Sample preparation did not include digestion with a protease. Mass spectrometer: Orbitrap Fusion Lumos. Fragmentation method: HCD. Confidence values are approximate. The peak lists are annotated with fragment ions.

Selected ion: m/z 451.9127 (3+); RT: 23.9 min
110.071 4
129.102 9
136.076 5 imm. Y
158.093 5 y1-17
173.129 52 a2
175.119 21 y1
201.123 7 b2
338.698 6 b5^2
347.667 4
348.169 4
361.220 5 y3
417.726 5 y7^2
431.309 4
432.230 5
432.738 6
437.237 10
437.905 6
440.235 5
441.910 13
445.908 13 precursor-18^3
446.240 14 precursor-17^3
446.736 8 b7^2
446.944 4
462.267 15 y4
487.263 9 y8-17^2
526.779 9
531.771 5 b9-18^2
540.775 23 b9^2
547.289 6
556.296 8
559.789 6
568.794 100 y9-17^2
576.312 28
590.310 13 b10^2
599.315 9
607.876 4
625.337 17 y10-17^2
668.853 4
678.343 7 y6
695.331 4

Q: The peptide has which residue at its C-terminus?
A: Arginine (R).

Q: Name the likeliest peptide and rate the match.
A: SLYRRSETSVR
How sure: 99%
Other possibilities: n/a

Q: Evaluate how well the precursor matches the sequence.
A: +0.2 ppm, based on a calculated m/z of 451.9126.

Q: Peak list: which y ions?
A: y1, y3, y4, y6 and y7.

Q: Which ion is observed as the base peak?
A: Assignment for m/z 568.794: y9-17^2, i.e. the last 9 residues (YRRSETSVR), charge 2+ after loss of ammonia.